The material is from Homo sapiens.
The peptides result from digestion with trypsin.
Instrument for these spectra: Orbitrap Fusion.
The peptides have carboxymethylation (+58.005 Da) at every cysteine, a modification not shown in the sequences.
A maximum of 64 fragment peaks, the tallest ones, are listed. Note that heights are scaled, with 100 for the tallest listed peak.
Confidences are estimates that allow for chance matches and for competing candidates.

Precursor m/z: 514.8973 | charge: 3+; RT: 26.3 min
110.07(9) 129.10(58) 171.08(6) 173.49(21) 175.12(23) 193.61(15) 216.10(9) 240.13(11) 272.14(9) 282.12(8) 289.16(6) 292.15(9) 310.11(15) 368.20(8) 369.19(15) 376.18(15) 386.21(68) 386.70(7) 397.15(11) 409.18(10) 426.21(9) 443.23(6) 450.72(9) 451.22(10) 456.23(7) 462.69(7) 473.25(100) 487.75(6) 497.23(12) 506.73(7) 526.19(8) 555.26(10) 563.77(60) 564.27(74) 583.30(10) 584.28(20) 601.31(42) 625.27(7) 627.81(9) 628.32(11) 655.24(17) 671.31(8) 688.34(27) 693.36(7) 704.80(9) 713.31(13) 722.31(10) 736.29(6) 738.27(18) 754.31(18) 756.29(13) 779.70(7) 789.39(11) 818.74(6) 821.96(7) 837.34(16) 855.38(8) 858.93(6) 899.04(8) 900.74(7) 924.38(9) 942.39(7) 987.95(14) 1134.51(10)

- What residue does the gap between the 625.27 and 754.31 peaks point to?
  The distance between the peaks is 129.04, which fits the residue mass of glutamate (E), 129.04.

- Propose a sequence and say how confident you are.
  VN(+0.98)GHSEETSQSPNR
ID confidence: good, 95%

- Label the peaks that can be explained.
  110.07	imm H
175.12	y1+
193.61	y3++
216.10	int SQ
272.14	y2-NH3+
289.16	y2+
292.15	y5-H2O++
310.11	int N(+0.98)GH
369.19	y3-NH3+
386.21	y3+
397.15	int N(+0.98)GHS
409.18	b4+
450.72	y8-H2O++
456.23	y4-NH3+
462.69	b9-H2O++
473.25	y4+
583.30	y5-H2O+
584.28	y5-NH3+
601.31	y5+
625.27	b6+
671.31	y6-NH3+
688.34	y6+
713.31	y13-H2O++
722.31	y13++
736.29	b7-H2O+
754.31	b7+
789.39	y7+
837.34	b8-H2O+
924.38	b9-H2O+
942.39	b9+
1134.51	y10+

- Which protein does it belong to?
  Erbin (ERBIN, Q96RT1), residues 822 to 835.